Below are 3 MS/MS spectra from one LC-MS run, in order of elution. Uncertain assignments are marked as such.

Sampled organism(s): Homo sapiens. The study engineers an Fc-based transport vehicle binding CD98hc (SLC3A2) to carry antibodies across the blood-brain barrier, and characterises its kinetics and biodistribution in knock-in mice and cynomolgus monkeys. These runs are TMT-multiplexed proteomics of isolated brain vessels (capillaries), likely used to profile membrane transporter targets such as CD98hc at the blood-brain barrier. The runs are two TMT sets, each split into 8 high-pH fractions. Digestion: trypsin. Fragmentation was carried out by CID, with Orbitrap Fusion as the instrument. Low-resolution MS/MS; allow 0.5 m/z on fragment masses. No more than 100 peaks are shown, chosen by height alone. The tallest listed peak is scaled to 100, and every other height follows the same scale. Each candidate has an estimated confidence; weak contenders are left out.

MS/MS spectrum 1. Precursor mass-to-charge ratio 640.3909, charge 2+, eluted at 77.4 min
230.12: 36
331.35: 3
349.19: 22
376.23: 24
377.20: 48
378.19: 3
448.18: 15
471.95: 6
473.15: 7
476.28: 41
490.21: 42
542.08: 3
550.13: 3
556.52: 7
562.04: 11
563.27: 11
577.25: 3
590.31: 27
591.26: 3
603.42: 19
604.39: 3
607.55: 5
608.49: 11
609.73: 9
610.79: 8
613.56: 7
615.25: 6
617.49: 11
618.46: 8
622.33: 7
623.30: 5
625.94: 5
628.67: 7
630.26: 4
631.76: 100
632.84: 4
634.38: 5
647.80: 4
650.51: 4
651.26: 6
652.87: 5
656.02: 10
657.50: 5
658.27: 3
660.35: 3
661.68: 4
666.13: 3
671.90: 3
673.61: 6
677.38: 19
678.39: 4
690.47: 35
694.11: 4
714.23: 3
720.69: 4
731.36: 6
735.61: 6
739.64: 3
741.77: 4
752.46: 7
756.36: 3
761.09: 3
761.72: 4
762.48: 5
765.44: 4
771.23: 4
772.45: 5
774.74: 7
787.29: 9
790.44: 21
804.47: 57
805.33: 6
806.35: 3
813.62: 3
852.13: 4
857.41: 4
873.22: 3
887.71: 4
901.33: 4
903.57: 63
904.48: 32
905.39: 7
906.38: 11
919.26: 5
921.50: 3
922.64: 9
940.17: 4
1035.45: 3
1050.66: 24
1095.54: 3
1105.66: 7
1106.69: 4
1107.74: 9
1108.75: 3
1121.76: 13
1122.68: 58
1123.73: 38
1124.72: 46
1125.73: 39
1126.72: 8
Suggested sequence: (+229.16)-FVNSINK(+229.16)
Confidence in the match: 0.99
Modifications: a TMT 6/10/11-plex tag on the N-terminus and a TMT 6/10/11-plex tag on K7 | Matched intensity: 46% | Bond coverage: 6 of 6
What each peak is:
ion	m/z
y1 +K(+229.16)	376.23
y2 +N	490.21
y3 +I	603.42
y4 +S	690.47
y5 +N	804.47
y6 +V	903.57
b1 +(+229.16)-F	377.20
b2 +V	476.28
b3 +N	590.31
b4 +S	677.38
b5 +I	790.44
b4-NH3	660.35
b5-H2O	772.45
a1	349.19
a2	448.18
a5	762.48
precursor-H2O++	631.76
b1 M+1	378.19
b3 M+1	591.26
y3 M+1	604.39
b4 M+1	678.39
y5 M+1	805.33

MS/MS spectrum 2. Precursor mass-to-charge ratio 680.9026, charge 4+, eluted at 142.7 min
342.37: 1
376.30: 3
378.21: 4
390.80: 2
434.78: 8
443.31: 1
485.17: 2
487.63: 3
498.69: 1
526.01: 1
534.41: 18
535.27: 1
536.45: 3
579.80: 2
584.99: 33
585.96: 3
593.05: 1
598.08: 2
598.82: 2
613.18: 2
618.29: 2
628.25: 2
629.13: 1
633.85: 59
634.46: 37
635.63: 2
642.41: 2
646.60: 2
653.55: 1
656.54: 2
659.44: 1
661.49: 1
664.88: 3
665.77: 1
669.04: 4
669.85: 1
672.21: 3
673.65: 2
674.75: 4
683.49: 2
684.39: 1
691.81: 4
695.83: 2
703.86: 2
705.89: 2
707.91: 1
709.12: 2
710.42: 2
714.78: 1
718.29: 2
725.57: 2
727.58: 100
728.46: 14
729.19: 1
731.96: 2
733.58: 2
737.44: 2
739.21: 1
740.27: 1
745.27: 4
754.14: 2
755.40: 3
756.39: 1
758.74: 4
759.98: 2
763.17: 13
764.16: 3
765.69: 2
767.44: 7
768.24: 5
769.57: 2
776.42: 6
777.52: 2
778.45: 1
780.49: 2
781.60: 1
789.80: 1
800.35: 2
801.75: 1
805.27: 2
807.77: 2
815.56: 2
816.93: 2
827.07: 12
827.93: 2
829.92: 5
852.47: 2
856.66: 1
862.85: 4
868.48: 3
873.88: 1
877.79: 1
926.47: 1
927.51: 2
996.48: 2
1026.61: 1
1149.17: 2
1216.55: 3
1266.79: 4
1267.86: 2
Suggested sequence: (+229.16)-AAALQALQAQAPTSPPPPPPPLK(+229.16) at M+1
Confidence in the match: 0.99
Modifications: a TMT 6/10/11-plex tag on the N-terminus and a TMT 6/10/11-plex tag on K23 | Matched intensity: 54% | Bond coverage: 8 of 22 | Species: Homo sapiens
What each peak is:
ion	m/z
y1 +K(+229.16)	376.30
y8++	536.45
y9++ +P	584.99
y12++ +PTS	727.58
y13++ +A	763.17
y14++ +Q	827.07
b6	755.40
b7 +L	868.48
b9++ +QA	534.41
b11 +QA	1266.79
b11++	633.85
b14++ +PTS	776.42
b14-H2O++	767.44
b6 M+1	756.39
b11 M+1	1267.86

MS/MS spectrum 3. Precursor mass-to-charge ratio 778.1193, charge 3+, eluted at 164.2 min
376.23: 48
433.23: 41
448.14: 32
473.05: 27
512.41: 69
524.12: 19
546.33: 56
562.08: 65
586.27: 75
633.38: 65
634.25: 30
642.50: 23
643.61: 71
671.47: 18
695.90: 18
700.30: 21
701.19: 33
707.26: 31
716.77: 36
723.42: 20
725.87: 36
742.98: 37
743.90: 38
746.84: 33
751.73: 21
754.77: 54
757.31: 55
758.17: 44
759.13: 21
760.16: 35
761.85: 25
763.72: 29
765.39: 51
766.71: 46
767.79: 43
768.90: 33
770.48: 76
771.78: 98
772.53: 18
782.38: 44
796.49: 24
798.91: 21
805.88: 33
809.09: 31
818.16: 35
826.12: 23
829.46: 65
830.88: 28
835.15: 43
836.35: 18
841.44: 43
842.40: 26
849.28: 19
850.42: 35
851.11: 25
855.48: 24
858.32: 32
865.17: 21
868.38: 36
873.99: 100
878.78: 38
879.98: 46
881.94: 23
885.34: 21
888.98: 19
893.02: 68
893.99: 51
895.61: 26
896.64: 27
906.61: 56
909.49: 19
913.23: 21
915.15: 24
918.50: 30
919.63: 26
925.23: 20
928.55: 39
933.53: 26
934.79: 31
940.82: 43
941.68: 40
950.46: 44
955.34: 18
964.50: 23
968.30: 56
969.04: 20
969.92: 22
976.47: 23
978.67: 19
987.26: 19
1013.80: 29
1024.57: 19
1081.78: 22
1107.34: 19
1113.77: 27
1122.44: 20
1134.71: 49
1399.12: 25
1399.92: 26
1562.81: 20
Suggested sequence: (+229.16)-QIDPVLQ(+0.98)VYLYHSLGK(+229.16)
Confidence in the match: 0.50
Could also be: (+229.16)-QIDPVLQVYLYHSLGK(+229.16) at M+1 - 0.40
A deamidated peptide is hard to tell from a heavier isotope of the unmodified one.
Species: Homo sapiens
What each peak is for the leading candidate:
ion	m/z
y1 +K(+229.16)	376.23
y2 +G	433.23
y3 +L	546.33
y4 +S	633.38
y5 +H	770.48
y6 +Y	933.53
y13++	873.99
b3 +(+229.16)-QID	586.27
b5 +PV	782.38
b6 +L	895.61
b7 +Q(+0.98)	1024.57
b10++ +VYL	700.30
b11 +Y	1562.81
b12++ +H	850.42
b14++ +SL	950.46
y4 M+1	634.25